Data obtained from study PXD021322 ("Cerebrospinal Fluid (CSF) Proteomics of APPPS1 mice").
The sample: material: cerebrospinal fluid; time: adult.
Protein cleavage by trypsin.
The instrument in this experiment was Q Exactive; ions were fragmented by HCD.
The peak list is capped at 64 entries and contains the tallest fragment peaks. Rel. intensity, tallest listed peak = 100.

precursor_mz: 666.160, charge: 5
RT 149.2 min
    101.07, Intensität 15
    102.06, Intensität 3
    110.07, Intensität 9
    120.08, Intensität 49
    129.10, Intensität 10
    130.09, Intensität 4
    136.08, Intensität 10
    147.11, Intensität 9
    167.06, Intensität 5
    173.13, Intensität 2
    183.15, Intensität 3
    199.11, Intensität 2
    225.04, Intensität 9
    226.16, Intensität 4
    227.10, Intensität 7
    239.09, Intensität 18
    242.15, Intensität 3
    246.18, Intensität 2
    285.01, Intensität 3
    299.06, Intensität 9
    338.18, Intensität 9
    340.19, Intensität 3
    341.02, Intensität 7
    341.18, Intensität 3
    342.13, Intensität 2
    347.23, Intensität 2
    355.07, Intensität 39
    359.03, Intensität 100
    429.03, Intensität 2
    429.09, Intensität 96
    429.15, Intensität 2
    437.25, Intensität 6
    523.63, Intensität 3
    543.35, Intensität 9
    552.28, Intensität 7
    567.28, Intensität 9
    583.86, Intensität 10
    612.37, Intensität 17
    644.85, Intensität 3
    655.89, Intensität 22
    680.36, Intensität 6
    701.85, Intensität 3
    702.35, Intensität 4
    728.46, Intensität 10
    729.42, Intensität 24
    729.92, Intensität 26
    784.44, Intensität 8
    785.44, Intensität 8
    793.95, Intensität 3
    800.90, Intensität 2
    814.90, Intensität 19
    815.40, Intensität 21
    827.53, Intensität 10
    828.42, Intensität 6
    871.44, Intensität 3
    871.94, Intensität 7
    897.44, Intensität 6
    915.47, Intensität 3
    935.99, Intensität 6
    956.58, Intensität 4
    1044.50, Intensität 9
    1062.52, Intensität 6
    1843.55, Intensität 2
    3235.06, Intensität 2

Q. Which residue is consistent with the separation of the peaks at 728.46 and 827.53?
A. The match is valine (V): gap 99.07, residue mass 99.07.

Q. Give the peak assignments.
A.
- y1, 147.11
- y2, 246.18
- y3, 347.23
- y5, 543.35
- y7, 728.46
- y8, 827.53
- y9, 956.58
- y11^2, 583.86
- y12^2, 612.37
- y13^2, 655.89
- y14^2, 729.42
- b3, 338.18
- b4, 437.25
- b5, 552.28
- b7, 828.42
- b8, 915.47
- b9, 1062.52
- b12^2, 701.85
- b14^2, 814.90
- b15^2, 871.44
- y1-H2O, 129.10
- y1-NH3, 130.09
- y15-H2O^2, 784.44
- b8-H2O, 897.44
- b9-H2O, 1044.50
- a2, 173.13
- int(PEI), 340.19
- int(PKD), 341.18
- int(DPE), 342.13
- int(PKDPE), 567.28
- int(PKDPEI), 680.36
- imm. Q, 101.07
- imm. E, 102.06
- imm. H, 110.07
- imm. F, 120.08
- imm. Y, 136.08
- b12^2 isotope, 702.35
- y14^2 isotope, 729.92
- b14^2 isotope, 815.40

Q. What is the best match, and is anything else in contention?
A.
  SIHVDIYSFPKDPEIQFSGPLEVGKPVTVK - 99%

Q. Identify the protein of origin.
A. Vascular cell adhesion protein 1 (Vcam1, P29533), residues 107 to 136 (shared; other genes: 1).